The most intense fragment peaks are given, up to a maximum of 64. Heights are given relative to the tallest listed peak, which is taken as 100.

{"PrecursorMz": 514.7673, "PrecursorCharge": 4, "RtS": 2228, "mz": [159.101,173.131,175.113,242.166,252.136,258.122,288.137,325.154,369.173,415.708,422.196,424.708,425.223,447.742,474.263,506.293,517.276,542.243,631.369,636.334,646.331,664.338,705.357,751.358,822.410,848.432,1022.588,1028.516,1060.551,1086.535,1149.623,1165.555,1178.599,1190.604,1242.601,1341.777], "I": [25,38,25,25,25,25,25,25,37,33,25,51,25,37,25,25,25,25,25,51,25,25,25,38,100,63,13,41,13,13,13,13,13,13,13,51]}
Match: (-17.03)-QEKPVAWLSSVPSSAHGHR, strong, 90%
Modified residues: cyclisation to pyroglutamate on the N-terminus
Elemental formula: C91H138N28O27
Mass error: +5.6 ppm
Explained intensity: 52%
Observed mass: 2055.040 Da
Ion assignments: 175.113 [y_1] | 258.122 [internal AW] | 369.173 [b_3] | 415.708 [y_8-H2O²⁺] | 424.708 [y_8²⁺] | 474.263 [y_9²⁺] | 636.334 [b_6] | 646.331 [y_6-H2O] | 664.338 [y_6] | 751.358 [y_7] | 822.410 [b_7] | 848.432 [y_8] | 1028.516 [precursor²⁺] | 1190.604 [b_11-H2O]

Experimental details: Proteolysis was carried out with trypsin.